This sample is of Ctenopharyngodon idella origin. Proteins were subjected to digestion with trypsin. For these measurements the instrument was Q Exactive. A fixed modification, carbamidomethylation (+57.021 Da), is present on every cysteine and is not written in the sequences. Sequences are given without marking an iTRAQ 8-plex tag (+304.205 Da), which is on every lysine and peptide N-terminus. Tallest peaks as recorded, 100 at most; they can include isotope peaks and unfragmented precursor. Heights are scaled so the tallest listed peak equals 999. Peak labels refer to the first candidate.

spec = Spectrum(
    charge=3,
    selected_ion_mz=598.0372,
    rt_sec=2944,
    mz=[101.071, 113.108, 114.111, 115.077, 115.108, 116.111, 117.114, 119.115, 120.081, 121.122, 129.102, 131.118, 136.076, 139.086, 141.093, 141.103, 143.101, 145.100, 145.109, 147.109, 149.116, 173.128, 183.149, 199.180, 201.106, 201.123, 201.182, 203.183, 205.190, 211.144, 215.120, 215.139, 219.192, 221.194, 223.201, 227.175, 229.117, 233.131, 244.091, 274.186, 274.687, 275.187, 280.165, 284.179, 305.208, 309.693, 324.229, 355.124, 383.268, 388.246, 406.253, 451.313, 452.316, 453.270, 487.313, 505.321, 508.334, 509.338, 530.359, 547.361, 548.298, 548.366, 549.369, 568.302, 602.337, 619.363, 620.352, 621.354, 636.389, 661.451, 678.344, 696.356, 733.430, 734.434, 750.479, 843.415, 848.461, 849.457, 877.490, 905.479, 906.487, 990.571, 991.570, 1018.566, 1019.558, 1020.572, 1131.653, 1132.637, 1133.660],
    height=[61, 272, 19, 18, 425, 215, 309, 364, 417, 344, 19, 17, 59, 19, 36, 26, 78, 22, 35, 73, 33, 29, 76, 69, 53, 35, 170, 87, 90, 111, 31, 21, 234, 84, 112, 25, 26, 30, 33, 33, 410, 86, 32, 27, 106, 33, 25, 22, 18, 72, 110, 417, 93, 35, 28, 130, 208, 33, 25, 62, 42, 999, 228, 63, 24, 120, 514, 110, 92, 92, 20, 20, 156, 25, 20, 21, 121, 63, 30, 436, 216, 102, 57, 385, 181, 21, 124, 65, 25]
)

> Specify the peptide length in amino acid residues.
11 residues in total.

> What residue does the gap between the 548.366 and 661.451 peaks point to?
That is a gap of 113.085, so it matches leucine or isoleucine (L/I) (residue mass 113.084).

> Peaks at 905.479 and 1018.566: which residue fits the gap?
That is a gap of 113.087, so it matches leucine or isoleucine (L/I) (residue mass 113.084).

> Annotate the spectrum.
451.313 y1, 548.366 y2, 274.687 y2++, 661.451 y3, 406.253 b1, 505.321 b2, 620.352 b3, 733.430 b4, 848.461 b5, 905.479 b6, 1018.566 b7, 1131.653 b8, 530.359 y2-H2O, 487.313 b2-H2O, 602.337 b3-H2O, 877.490 a6, 990.571 a7, 183.149 int. IP-CO, 199.180 int. LI-CO, 201.123 int. DI-CO, 211.144 int. IP, 227.175 int. LI, 229.117 int. DI, 305.208 cleaved tag, 113.108 reporter, 114.111 reporter, 115.108 reporter, 116.111 reporter, 117.114 reporter, 119.115 reporter, 121.122 reporter, 275.187 y2++ M+1, 452.316 y1 M+1, 549.369 y2 M+1, 621.354 b3 M+1, 734.434 b4 M+1, 849.457 b5 M+1, 906.487 b6 M+1, 991.570 a7 M+1

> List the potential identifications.
TVDIN[Deamidated]GLIIPK
ID confidence: 99%
Competing matches: none

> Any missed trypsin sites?
No missed sites.

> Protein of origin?
Cytochrome P450 3A (E3VRD3), residues 386 to 396 (shared; other genes: 1).

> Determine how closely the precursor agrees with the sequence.
The mass error is -3.9 ppm, as the calculated m/z is 598.0395.

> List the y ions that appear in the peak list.
y1, y2 and y3.